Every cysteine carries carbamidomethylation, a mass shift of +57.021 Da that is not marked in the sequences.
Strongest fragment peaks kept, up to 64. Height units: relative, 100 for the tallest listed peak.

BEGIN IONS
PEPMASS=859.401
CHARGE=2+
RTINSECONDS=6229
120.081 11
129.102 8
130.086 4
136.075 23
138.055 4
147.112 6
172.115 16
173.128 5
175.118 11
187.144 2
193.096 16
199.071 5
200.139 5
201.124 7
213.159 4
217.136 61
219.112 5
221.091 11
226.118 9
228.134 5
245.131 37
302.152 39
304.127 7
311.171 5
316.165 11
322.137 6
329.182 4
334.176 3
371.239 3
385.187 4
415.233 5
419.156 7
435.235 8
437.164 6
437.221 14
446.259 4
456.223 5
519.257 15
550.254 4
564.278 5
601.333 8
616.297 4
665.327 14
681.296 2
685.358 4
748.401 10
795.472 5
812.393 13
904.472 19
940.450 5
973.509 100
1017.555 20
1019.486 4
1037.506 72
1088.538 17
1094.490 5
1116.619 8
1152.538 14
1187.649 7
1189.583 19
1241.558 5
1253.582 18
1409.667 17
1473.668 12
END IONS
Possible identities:
#1 MLGYTDPQFTELM(+15.99)R (0.99)
Calculated mass: 1716.7851 Da
Bond coverage: 11 of 13
Neutral mass: 1716.787 Da
Order not fixed by the main ion series: M1-L2, L12-M13
Fragment matches: 120.081 [immonium F], 136.075 [immonium Y], 175.118 [y1], 193.096 [internal GY-CO], 217.136 [a2], 221.091 [internal GY], 226.118 [internal PQ], 245.131 [b2], 302.152 [b3], 304.127 [internal GYT-H2O], 322.137 [internal GYT], 334.176 [internal LGY], 371.239 [y3-CH4SO], 435.235 [y3], 437.164 [internal GYTD], 519.257 [y8^2], 564.278 [y4], 601.333 [y5-CH4SO], 665.327 [y5], 681.296 [b6], 748.401 [y6-CH4SO], 812.393 [y6], 940.450 [y7], 973.509 [y8-CH4SO], 1019.486 [y8-H2O], 1037.506 [y8], 1088.538 [y9-CH4SO], 1152.538 [y9], 1189.583 [y10-CH4SO], 1253.582 [y10], 1409.667 [y12-CH4SO], 1473.668 [y12]

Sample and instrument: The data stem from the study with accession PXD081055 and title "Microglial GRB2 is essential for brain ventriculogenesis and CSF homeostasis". The sample was sourced from Mus musculus. The sample: material: whole brain; genotype: microglia-specific Grb2 knockout (Cx3cr1-Cre Grb2 fl/fl); health: hydrocephalus. Cleaved with trypsin. The instrument was Q Exactive Plus, and the fragmentation method was HCD.